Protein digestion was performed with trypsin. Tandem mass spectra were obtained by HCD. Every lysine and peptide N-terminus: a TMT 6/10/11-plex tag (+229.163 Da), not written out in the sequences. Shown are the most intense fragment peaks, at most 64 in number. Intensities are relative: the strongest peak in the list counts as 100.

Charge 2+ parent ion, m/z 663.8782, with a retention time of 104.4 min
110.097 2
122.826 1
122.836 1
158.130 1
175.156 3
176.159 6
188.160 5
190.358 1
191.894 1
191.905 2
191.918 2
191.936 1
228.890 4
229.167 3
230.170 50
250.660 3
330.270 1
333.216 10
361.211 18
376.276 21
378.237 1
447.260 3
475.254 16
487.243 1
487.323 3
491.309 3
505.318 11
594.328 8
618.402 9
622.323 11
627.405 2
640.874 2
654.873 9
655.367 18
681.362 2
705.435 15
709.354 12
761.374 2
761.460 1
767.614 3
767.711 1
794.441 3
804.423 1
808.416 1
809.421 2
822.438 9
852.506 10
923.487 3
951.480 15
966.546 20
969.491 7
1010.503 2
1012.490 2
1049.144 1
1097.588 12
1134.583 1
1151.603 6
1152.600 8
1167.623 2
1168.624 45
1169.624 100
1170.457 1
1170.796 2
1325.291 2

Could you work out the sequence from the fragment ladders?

Precursor (2+) at m/z 663.8782: neutral mass 1325.742 Da.

y ions, from the C-terminus, starting at water plus a proton (19.018):
y1 376.276: +357.258 = K(+229.16)
y2 505.318: +129.042 = E
y3 618.402: +113.084 = L/I
y4 705.435: +87.033 = S
y5 852.506: +147.071 = F
y6 966.546: +114.040 = N
Between the last y ion and the whole peptide (MH+): 360.20 = M with the terminal +229.16

b ions read from the N-terminal end; the starting point is a proton (1.007):
b1 361.211: +360.204 = M with the terminal +229.16
b2 475.254: +114.043 = N
b3 622.323: +147.069 = F
b4 709.354: +87.031 = S
b5 822.438: +113.084 = L/I
b6 951.480: +129.042 = E
MH+ less water exceeds the last b ion by 357.26, corresponding to K(+229.16)

So the match is MNFSLEK, and its mass works out to 1325.742 Da. Telling L from I takes more than these masses.

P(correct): 0.99
Explained peaks: 230.170 -> tag ion; 333.216 -> a1; 361.211 -> b1; 376.276 -> y1; 447.260 -> a2; 475.254 -> b2; 505.318 -> y2; 594.328 -> a3; 618.402 -> y3; 622.323 -> b3; 654.873 -> precursor-H2O++; 655.367 -> precursor-NH3++; 681.362 -> a4; 705.435 -> y4; 709.354 -> b4; 794.441 -> a5; 804.423 -> b5-H2O; 822.438 -> b5; 852.506 -> y5; 923.487 -> a6; 951.480 -> b6; 966.546 -> y6